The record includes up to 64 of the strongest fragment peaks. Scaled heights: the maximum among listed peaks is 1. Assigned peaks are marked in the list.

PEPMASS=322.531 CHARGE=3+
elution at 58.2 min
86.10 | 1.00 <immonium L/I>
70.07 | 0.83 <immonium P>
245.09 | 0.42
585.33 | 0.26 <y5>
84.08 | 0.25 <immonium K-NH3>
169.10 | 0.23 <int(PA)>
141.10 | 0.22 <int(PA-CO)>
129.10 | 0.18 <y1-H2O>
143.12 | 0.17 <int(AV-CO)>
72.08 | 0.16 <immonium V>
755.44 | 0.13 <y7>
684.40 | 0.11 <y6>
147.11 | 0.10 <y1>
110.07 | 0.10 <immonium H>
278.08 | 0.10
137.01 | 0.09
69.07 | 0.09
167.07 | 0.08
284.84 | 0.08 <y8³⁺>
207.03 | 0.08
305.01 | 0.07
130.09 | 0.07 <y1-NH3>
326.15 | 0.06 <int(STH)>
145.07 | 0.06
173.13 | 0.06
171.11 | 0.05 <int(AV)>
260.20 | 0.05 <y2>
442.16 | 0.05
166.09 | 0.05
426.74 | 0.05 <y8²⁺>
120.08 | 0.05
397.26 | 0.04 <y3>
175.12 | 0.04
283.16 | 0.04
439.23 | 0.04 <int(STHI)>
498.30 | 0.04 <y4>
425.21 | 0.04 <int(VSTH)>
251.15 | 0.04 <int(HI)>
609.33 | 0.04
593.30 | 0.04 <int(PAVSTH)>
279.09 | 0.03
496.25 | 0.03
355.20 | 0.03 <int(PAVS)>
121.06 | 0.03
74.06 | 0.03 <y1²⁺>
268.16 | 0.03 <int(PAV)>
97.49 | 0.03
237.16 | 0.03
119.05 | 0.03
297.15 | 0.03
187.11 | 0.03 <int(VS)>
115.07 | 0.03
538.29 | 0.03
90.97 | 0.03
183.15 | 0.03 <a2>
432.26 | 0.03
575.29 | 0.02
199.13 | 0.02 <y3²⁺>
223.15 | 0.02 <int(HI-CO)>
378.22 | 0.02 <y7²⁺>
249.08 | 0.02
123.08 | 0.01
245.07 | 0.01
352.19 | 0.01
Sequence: IPAVSTHIK (99%)
Mods: none
Cleavages seen: 8 of 8
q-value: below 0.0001
Neutral mass: 964.571 Da
Residues the ladder does not order: none

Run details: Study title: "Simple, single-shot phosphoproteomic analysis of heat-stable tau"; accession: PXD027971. The study's record names Macaca mulatta and Rattus norvegicus. Recorded for this sample: material: dorsolateral prefrontal cortex; time: 15.5 years of age; age group: young; extract: heat-stable fraction, total lysate (unenriched). Proteolytic enzyme: trypsin. Spectrometer: Q Exactive.